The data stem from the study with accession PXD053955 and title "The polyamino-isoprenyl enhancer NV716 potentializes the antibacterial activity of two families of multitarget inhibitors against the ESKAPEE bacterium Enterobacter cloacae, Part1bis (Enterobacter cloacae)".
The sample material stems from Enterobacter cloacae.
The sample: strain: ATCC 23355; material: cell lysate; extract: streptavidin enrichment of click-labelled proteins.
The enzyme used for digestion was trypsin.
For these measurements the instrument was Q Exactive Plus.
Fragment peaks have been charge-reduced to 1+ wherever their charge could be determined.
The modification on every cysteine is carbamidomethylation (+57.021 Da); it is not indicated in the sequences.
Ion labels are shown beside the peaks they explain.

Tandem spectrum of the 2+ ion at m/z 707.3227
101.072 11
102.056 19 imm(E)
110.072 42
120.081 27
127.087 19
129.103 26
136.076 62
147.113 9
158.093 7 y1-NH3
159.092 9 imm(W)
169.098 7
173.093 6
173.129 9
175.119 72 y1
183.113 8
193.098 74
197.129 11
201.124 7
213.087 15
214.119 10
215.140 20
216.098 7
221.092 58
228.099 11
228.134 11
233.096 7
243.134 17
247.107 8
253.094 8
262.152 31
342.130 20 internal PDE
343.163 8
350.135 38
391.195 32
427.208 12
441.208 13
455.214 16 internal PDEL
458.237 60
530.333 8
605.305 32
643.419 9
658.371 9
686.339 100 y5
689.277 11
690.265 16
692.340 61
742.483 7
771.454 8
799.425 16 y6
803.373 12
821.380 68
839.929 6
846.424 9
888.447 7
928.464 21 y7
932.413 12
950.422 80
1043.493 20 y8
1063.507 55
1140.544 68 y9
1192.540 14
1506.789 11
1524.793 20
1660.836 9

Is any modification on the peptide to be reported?
No, nothing to report.

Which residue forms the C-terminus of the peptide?
Arginine (R)

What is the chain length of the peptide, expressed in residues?
Peptide length = 12 residues.

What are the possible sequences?
DGTPDELPNNWR
Certainty: confident, 98%
Another precursor seems to contribute: GYELEESFPADR [z=2] - b2 221.09, b3 350.14, y4 458.24, y5 605.31, y6 692.34, y7 821.38, y8 950.42, y9 1063.51